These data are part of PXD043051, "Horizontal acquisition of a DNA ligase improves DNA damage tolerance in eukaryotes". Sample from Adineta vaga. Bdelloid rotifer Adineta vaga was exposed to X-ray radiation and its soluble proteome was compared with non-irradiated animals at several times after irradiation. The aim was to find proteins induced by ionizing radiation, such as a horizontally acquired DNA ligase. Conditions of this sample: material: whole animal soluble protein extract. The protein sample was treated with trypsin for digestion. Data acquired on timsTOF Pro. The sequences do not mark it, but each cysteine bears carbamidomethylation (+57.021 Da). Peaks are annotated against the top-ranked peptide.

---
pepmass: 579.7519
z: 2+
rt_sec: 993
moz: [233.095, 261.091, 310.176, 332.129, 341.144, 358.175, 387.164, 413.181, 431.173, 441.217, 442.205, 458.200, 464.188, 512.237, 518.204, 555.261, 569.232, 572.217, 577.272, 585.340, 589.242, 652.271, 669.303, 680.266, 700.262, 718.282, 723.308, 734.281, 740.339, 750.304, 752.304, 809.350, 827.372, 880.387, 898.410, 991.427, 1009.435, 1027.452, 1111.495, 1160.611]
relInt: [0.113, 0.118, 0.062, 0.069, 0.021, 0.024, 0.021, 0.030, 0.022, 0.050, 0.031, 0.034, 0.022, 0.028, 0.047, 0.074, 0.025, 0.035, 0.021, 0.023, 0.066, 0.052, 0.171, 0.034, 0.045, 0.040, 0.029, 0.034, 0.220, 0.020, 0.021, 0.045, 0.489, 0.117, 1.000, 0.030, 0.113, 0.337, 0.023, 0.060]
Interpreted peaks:
| m/z | ion |
|---|---|
| 310.18 | y2 +YK |
| 441.22 | y3 +M |
| 555.26 | y4 +N |
| 669.30 | y5 +N |
| 740.34 | y6 +A |
| 827.37 | y7 +S |
| 898.41 | y8 +A |
| 1027.45 | y9 +E |
| 261.09 | b2 +ME |
| 332.13 | b3 +A |
| 718.28 | b7 |
| 652.27 | y5-NH3 |
| 723.31 | y6-NH3 |
| 1009.44 | y9-H2O |
| 233.10 | a2 |
| 387.16 | internal SANN |
| 431.17 | internal ANNM |
ID: MEASANNMYK
Probability: 0.99
Lower-ranked matches: none in contention
Monoisotopic mass: 1157.4845 Da
Error: +4.1 ppm
Share of listed intensity explained: 78%
Bond coverage: 8 of 9
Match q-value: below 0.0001
Precursor neutral mass: 1157.489 Da
Residues whose order the peaks leave open: Y9-K10